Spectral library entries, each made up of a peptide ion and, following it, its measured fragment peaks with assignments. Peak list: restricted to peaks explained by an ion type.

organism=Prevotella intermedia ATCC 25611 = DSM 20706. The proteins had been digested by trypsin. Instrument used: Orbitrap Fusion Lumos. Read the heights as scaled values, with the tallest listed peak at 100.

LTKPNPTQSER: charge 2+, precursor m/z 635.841
- [175.119]=4 = y1
- [187.144]=4 = a2
- [212.103]=3 = int. PN
- [212.139]=3 = int. TK-H2O
- [215.139]=5 = b2
- [226.155]=1 = int. KP
- [230.150]=14 = int. TK
- [343.235]=2 = b3
- [359.180]=2 = y6²⁺
- [391.194]=2 = y3
- [456.216]=1 = y8-NH3²⁺
- [464.728]=9 = y8²⁺
- [520.264]=3 = y9-NH3²⁺
- [528.776]=27 = y9²⁺
- [579.300]=5 = y10²⁺
- [626.838]=2 = precursor-H2O²⁺
- [627.341]=2 = precursor-H2O²⁺ isotope
- [700.325]=1 = y6-NH3
- [717.352]=16 = y6
- [814.369]=1 = y7-NH3
- [831.396]=6 = y7
- [910.432]=2 = y8-H2O
- [911.422]=2 = y8-NH3
- [928.447]=100 = y8
- [1056.543]=6 = y9
Posterior probability: 99%

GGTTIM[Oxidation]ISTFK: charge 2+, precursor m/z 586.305
- [84.080]=7 = K-NH3 immonium
- [86.096]=24 = L/I immonium
- [120.081]=17 = F immonium
- [129.102]=22 = y1-H2O
- [130.086]=12 = y1-NH3
- [147.113]=27 = y1
- [159.076]=3 = int. GT
- [173.128]=5 = int. IS-CO
- [175.108]=4 = int. TT-CO
- [185.092]=17 = int. TT-H2O
- [187.144]=22 = int. TI-CO
- [188.103]=4 = a3
- [197.128]=5 = int. TI-H2O
- [198.087]=18 = b3-H2O
- [201.123]=6 = int. IS
- [203.103]=7 = int. TT
- [215.139]=6 = int. TI
- [216.098]=12 = b3
- [233.132]=4 = int. IM[Oxidation]-CO
- [261.127]=8 = int. IM[Oxidation]
- [276.170]=4 = y2-H2O
- [294.181]=21 = y2
- [298.176]=3 = y5²⁺
- [299.135]=44 = b4-H2O
- [317.146]=6 = b4
- [362.176]=5 = int. TIM[Oxidation]
- [395.229]=21 = y3
- [412.220]=11 = b5-H2O
- [428.236]=14 = y7²⁺
- [469.753]=3 = y8-H2O²⁺
- [482.261]=44 = y4
- [513.266]=3 = b6-CH4SO
- [520.279]=9 = y9-H2O²⁺
- [548.789]=7 = y10-H2O²⁺
- [559.251]=4 = b6-H2O
- [577.300]=10 = precursor-H2O²⁺
- [595.346]=44 = y5
- [672.337]=4 = b7-H2O
- [678.383]=42 = y6-CH4SO
- [742.381]=100 = y6
- [791.467]=36 = y7-CH4SO
- [855.465]=58 = y7
- [892.515]=19 = y8-CH4SO
- [956.513]=31 = y8
Posterior probability: 99%

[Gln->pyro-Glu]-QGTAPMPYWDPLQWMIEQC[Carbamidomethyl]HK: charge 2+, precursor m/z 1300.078
- [136.076]=4 = Y immonium
- [159.091]=5 = W immonium
- [201.105]=14 = int. PM-CO
- [211.145]=5 = int. PL
- [229.100]=11 = int. PM
- [233.128]=22 = int. PY-CO
- [261.123]=30 = int. PY
- [266.162]=5 = y2-H2O
- [270.109]=10 = b3
- [284.172]=10 = y2
- [313.151]=20 = a4
- [323.135]=12 = b4-H2O
- [326.152]=5 = int. PMP
- [339.203]=12 = int. PLQ
- [341.146]=100 = b4
- [410.204]=10 = a5
- [438.199]=74 = b5
- [444.203]=13 = y3
- [447.202]=9 = int. PYW
- [489.217]=4 = int. PMPY
- [555.236]=4 = y4-NH3
- [562.230]=76 = int. PYWD
- [569.239]=20 = b6
- [572.263]=12 = y4
- [656.321]=5 = int. PLQWM
- [683.293]=7 = y5-H2O
- [701.305]=23 = y5
- [735.357]=9 = y11²⁺
- [769.412]=4 = int. PLQWMI
- [772.366]=7 = int. PYWDPL
- [790.323]=15 = int. PMPYWD
- [814.389]=21 = y6
- [945.428]=21 = y7
- [1015.434]=5 = b9
- [1015.964]=6 = y15²⁺
- [1131.506]=36 = y8
- [1241.560]=5 = y9-H2O
- [1242.543]=7 = y9-NH3
- [1259.567]=14 = y9
- [1372.655]=5 = y10
- [1451.702]=7 = y11-H2O
- [1452.686]=13 = y11-NH3
- [1469.703]=82 = y11
- [1584.730]=22 = y12
- [1770.796]=10 = y13
- [1933.885]=7 = y14
Posterior probability: 99%

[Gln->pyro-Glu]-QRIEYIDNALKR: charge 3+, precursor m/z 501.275
- [136.076]=43 = Y immonium
- [158.092]=5 = y1-NH3
- [175.119]=30 = y1
- [201.123]=9 = int. ID-CO
- [229.118]=5 = int. ID
- [244.169]=7 = y4²⁺
- [249.161]=6 = int. YI-CO
- [268.141]=6 = b2
- [277.154]=5 = int. YI
- [292.679]=6 = y5-NH3²⁺
- [301.193]=27 = y5²⁺
- [303.214]=7 = y2
- [358.705]=9 = y6²⁺
- [416.298]=29 = y3
- [487.335]=23 = y4
- [495.272]=5 = precursor-H2O³⁺
- [495.602]=8 = precursor-NH3³⁺
- [495.935]=9 = precursor-NH3³⁺ isotope
- [510.267]=62 = b4
- [584.350]=9 = y5-NH3
- [601.379]=32 = y5
- [645.340]=7 = a5
- [673.331]=100 = b5
- [698.398]=6 = y6-H2O
- [699.379]=33 = y6-NH3
- [716.405]=62 = y6
- [758.423]=8 = a6
- [786.416]=19 = b6
- [812.463]=6 = y7-NH3
- [829.487]=6 = y7
- [901.440]=29 = b7
- [1015.486]=15 = b8
Posterior probability: 99%